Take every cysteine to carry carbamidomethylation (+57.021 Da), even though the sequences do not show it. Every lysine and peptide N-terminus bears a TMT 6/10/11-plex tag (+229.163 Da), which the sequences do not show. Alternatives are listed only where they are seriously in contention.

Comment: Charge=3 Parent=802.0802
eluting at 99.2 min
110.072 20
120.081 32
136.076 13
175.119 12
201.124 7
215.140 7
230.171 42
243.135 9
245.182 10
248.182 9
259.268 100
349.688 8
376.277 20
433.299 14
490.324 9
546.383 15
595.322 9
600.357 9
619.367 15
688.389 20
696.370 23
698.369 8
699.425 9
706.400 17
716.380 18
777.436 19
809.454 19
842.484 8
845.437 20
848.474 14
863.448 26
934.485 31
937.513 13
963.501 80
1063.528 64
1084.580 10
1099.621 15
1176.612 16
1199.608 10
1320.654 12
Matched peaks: 963.501: b7; 230.171: tag ion; 120.081: imm F; 696.370: y6; 688.389: b4-H2O; 777.436: b5; 809.454: y7; 706.400: b4; 619.367: b3; 848.474: b6; 136.076: imm Y; 937.513: y8; 1320.654: b10; 175.119: y1; 1199.608: y10; 1084.580: y9; 243.135: LE internal; 595.322: y5; 490.324: b2; 215.140: LT internal
What it could be:
1. FLESAADIEDFQLTAVYSR	99%
Formula: C106[13C]4H167N24[15N]O35
Calculated monoisotopic mass: 2403.2161 Da
Precursor error: +1.1 ppm
From protein: scyllo-inositol 2-dehydrogenase (NADP(+)) IolU (iolU, O05265)
Taxon: Bacillus subtilis
Neutral mass: 2403.219 Da
Stretches of unproven order: F1-L2, I8-E9, A15-S18

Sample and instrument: Sample: Bacillus subtilis PY79. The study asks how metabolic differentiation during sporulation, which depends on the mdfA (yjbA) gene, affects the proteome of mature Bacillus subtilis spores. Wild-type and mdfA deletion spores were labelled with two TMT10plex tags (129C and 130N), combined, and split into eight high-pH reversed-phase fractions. The sample: strain: PY79; material: mature spores; extract: high pH reversed-phase peptide fraction; fraction: 4. Proteins were digested with trypsin. The mass spectrometer used for acquisition was Orbitrap Fusion.